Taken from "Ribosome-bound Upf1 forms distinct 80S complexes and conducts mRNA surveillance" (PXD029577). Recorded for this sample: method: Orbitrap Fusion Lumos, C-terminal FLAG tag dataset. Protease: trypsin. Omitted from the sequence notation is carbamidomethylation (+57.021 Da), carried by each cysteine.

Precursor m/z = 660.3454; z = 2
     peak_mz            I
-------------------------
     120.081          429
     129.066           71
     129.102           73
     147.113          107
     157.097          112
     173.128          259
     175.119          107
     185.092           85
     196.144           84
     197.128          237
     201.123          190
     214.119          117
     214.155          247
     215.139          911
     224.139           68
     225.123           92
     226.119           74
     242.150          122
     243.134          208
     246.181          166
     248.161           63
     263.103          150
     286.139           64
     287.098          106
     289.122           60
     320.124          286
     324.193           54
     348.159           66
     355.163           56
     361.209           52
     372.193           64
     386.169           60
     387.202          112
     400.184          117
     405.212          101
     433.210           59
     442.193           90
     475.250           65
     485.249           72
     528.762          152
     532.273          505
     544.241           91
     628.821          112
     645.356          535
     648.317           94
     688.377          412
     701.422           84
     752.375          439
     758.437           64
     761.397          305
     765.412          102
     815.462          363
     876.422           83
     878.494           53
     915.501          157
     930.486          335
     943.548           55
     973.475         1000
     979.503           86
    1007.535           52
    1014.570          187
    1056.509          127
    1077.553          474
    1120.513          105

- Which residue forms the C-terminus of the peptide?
  Lysine (K).

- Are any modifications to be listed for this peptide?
  No reportable modification.

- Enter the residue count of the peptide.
  Its length is 12 residues.

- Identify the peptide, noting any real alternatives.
  EIFDGIIGNDVK
Probability: 99%

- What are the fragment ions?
    120.081 Imm-F
  129.102 y1-H2O
  147.113 y1
  215.139 a2
  225.123 b2-H2O
  243.134 b2
  246.181 y2
  263.103 internal FD
  286.139 internal DGI
  287.098 internal GND
  320.124 internal FDG
  361.209 y3
  372.193 b3-H2O
  386.169 internal GNDV
  400.184 internal IGND
  433.210 internal IFDG
  475.250 y4
  532.273 y5
  544.241 b5-H2O
  645.356 y6
  758.437 y7
  815.462 y8
  930.486 y9
  1056.509 b10-H2O
  1077.553 y10

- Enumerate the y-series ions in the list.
  y1, y2, y3, y4, y5, y6, y7, y8, y9 and y10.

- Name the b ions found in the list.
  b2.

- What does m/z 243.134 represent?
  The ion observed at m/z 243.134 is b2. It represents the first 2 residues (EI), charge 1+.

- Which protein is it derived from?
  DNA-directed RNA polymerase I subunit RPA135 (RPA135, P22138), residues 287 to 298.